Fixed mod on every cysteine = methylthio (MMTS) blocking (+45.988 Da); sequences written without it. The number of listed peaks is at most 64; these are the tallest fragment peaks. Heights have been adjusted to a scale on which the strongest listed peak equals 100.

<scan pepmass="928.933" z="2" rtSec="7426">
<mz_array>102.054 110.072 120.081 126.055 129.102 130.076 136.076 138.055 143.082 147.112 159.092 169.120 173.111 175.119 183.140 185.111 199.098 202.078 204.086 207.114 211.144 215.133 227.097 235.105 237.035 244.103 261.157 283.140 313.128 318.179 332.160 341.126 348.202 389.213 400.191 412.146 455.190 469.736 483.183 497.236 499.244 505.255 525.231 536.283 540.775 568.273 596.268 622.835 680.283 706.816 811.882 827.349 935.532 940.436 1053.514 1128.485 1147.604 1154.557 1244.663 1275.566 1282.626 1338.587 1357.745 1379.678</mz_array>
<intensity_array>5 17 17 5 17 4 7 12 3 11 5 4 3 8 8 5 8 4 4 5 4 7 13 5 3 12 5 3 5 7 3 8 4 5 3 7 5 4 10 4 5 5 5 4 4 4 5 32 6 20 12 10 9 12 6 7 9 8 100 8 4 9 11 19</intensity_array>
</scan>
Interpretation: SFPLHFDENSFFAGNK
Posterior probability: 99%
Elemental formula: C87H117N21O25 | Calculated monoisotopic mass: 1855.8529 Da | Taxon: Gallus gallus
Annotation: 102.054 is immonium E, 110.072 is immonium H, 120.081 is immonium F, 129.102 is y1-H2O, 147.112 is y1, 207.114 is a2, 235.105 is b2, 261.157 is y2, 318.179 is y3, 332.160 is b3, 348.202 is internal PLH, 389.213 is y4, 536.283 is y5, 706.816 is y12 2+, 811.882 is y14 2+, 1128.485 is y10, 1275.566 is y11

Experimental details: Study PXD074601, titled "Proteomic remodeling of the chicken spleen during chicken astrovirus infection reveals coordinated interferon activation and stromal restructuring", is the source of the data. The sample originates from Gallus gallus. Sample details: strain: specific-pathogen-free White Leghorn; material: spleen; time: 4 days post-infection. Enzyme used for proteolysis: trypsin. Acquired on Q Exactive.